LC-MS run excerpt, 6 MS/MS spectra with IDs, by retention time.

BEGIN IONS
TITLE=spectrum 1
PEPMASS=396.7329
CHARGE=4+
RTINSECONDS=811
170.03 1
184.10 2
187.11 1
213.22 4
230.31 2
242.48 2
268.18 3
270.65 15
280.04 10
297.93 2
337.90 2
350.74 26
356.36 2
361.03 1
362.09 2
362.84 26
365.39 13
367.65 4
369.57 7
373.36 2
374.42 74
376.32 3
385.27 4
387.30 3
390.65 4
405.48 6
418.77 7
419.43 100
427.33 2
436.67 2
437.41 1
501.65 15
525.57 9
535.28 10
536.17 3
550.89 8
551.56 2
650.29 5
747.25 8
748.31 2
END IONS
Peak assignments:
268.18	y4^2
350.74	b5^3
362.84	b2^2
365.39	y6-18^2
374.42	y6^2
419.43	b3^2
525.57	b5^2
535.28	y4
536.17	y4 iso1
650.29	y5
747.25	y6
748.31	y6 iso1
Proposed peptide: (+229.16)-HK(+229.16)LPDC(+57.02)SLR
ID confidence: near certain
Not ruled out: none in contention
Modified residues: a TMT 6/10/11-plex tag on the N-terminus, a TMT 6/10/11-plex tag on K2 and carbamidomethylation on C6 | Explained intensity: 70%

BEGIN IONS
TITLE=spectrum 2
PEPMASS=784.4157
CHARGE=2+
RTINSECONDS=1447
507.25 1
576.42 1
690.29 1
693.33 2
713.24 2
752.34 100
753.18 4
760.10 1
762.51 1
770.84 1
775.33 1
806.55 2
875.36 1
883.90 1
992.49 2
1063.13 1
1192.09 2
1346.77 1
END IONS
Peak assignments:
507.25	y2
693.33	y4
875.36	b6
Proposed peptide: (+229.16)-M(+15.99)QAGEIGEMK(+229.16)
ID confidence: very likely
Not ruled out: none in contention
Modified residues: a TMT 6/10/11-plex tag on the N-terminus, oxidation on M1 and a TMT 6/10/11-plex tag on K10 | Explained intensity: 3%

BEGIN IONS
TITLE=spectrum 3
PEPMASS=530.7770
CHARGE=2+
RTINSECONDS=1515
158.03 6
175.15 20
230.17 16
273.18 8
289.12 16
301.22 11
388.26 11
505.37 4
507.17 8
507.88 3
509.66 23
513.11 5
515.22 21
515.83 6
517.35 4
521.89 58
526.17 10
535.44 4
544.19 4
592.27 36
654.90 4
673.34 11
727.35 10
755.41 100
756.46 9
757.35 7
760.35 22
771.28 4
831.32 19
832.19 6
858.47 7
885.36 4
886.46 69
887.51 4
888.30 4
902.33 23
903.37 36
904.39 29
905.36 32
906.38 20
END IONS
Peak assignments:
158.03	y1-17
175.15	y1
273.18	a1
289.12	y2-17
301.22	b1
388.26	b2
517.35	b3-18
521.89	precursor-18^2
526.17	y4
535.44	b3
592.27	b4
673.34	y5
755.41	b5
756.46	b5 iso1
760.35	y6
858.47	a6
886.46	b6
887.51	b6 iso1
Proposed peptide: (+229.16)-ASFGYMR
ID confidence: near certain
Not ruled out: none in contention
Modified residues: a TMT 6/10/11-plex tag on the N-terminus | Explained intensity: 58%

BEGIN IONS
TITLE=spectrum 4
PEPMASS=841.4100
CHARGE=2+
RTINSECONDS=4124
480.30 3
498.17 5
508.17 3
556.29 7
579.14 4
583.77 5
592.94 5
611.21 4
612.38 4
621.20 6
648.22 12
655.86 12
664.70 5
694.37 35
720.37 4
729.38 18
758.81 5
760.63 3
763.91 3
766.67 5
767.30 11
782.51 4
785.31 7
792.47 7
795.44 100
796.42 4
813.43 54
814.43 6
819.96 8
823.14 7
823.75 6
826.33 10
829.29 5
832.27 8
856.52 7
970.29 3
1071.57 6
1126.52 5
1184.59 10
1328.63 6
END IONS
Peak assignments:
498.17	y5
556.29	b2
611.21	y6
767.30	b4-18
785.31	b4
826.33	y9
832.27	precursor-18^2
856.52	b5
1071.57	b8
1126.52	y12
1184.59	b9
1328.63	b11
Proposed peptide: (+229.16)-YYTQAGGTLGSFGM
ID confidence: near certain
Not ruled out: none in contention
Modified residues: a TMT 6/10/11-plex tag on the N-terminus | Explained intensity: 20%

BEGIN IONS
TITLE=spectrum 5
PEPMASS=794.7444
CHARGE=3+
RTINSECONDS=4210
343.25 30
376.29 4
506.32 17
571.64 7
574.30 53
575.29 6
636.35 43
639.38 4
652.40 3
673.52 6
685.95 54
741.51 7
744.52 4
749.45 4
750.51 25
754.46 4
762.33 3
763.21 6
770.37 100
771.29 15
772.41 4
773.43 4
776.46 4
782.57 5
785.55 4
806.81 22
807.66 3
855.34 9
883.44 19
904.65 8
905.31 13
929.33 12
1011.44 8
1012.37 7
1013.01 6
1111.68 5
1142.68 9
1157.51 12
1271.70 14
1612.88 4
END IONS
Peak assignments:
343.25	b1
376.29	y3
574.30	y5
575.29	y5 iso1
636.35	b9^2
639.38	b4
673.52	y6
685.95	b10^2
741.51	b11-18^2
750.51	b11^2 or b5-18
770.37	y7
771.29	y7 iso1
806.81	b12^2
855.34	b13^2
883.44	y8
905.31	b14^2
1011.44	b7
1111.68	y10
1142.68	b8
1271.70	b9
1612.88	b12
Proposed peptide: (+229.16)-IPAQENEMEVELPVPTNSR
ID confidence: near certain
Not ruled out: none in contention
Modified residues: a TMT 6/10/11-plex tag on the N-terminus | Explained intensity: 79%

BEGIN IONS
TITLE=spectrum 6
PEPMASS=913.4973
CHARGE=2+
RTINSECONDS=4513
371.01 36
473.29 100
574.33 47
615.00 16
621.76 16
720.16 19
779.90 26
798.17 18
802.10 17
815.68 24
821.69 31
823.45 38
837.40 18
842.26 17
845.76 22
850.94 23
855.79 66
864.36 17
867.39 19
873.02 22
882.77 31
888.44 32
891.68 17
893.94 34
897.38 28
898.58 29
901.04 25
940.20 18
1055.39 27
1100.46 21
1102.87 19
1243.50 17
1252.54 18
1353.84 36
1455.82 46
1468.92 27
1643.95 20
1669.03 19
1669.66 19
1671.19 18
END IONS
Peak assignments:
473.29	b2
574.33	b3
867.39	b6-18
1353.84	y12
1455.82	b11
1468.92	y13
Proposed peptide: (+229.16)-QDTPLTNVLEDVPR
ID confidence: very likely
Not ruled out: none in contention
Modified residues: a TMT 6/10/11-plex tag on the N-terminus | Explained intensity: 25%

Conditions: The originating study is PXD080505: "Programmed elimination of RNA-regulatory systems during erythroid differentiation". The study's record names Homo sapiens and Mus musculus. Sorted reticulocytes lysed in urea, reduced/alkylated, chloroform-methanol precipitated, Trypsin/LysC digested, TMT labeled, pooled, basic pH reversed-phase fractionated (12 fractions), nanoLC on Accucore C18, Orbitrap Lumos/Ascend with FAIMS in SPS-MS3 mode. The sample: material: sorted blood reticulocytes; method: TMT multiplexed, SPS-MS3 with FAIMS; fraction: BPRP fraction 10. Protease used: trypsin. Fragmentation = CID. Fragment m/z values are accurate only to about 0.5.